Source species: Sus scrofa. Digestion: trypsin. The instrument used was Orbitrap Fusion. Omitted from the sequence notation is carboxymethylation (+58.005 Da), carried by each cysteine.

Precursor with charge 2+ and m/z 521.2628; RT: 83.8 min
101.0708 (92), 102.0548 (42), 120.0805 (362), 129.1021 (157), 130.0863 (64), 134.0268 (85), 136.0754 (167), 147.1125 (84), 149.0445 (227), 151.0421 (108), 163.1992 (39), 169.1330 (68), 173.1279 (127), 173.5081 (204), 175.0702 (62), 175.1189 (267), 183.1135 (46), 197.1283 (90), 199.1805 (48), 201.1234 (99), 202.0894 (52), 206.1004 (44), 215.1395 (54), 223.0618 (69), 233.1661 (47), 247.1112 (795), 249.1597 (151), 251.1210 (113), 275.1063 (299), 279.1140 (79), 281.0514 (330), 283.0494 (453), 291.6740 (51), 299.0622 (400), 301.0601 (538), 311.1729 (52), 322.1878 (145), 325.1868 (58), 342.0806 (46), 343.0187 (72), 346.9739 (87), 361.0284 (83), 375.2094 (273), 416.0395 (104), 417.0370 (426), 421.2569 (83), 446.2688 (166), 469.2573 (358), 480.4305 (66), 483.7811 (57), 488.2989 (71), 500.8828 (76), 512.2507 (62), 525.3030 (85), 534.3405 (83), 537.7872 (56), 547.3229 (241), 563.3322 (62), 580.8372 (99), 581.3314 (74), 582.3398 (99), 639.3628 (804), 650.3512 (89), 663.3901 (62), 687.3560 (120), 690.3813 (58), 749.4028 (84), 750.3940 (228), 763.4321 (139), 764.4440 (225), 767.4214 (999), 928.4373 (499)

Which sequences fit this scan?
LCQGLFFR, 99%

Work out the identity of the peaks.
175.1189 -> y1; 322.1878 -> y2; 469.2573 -> y3; 582.3398 -> y4; 291.6740 -> y4^2+; 639.3628 -> y5; 767.4214 -> y6; 928.4373 -> y7; 275.1063 -> b2; 750.3940 -> y6-NH3; 247.1112 -> a2; 101.0708 -> immonium Q; 120.0805 -> immonium F